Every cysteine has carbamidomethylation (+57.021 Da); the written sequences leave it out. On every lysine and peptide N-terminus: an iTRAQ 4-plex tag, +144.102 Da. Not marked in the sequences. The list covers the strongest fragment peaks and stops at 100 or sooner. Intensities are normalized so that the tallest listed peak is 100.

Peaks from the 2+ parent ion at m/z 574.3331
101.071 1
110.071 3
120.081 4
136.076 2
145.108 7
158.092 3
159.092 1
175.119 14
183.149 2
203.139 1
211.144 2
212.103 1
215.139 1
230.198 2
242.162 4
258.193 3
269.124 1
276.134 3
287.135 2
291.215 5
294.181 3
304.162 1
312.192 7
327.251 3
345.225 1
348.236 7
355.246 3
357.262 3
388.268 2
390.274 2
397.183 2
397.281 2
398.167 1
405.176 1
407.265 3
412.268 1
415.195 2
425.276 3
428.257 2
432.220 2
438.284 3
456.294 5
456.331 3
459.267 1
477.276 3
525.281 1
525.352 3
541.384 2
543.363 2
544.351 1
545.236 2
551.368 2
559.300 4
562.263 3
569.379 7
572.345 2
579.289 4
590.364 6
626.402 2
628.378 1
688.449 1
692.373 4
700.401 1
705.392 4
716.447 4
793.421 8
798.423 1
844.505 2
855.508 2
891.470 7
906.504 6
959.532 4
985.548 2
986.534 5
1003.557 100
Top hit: PITIFQER
Conf.: 0.99
Mods: only the fixed ones
Elemental formula: C50[13C]3H86N13[15N]O14
Calculated mass: 1146.6519 Da
Cleavages seen: 7 of 7
Ion assignments:
175.119  y1
304.162  y2
432.220  y3
579.289  y4
692.373  y5
793.421  y6
906.504  y7
242.162  b1
355.246  b2
456.294  b3
569.379  b4
716.447  b5
844.505  b6
158.092  y1-NH3
287.135  y2-NH3
415.195  y3-NH3
562.263  y4-NH3
438.284  b3-H2O
551.368  b4-H2O
327.251  a2
541.384  a4
688.449  a5
405.176  int FQE
101.071  immonium Q
120.081  immonium F
145.108  whole tag

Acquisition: The sample analysed here came from Mus musculus. Sample details: material: sperm; itraq mix: Cmtm4 knockout and wild type. Digestion of the proteins employed trypsin. Mass spectrometer used: Q Exactive.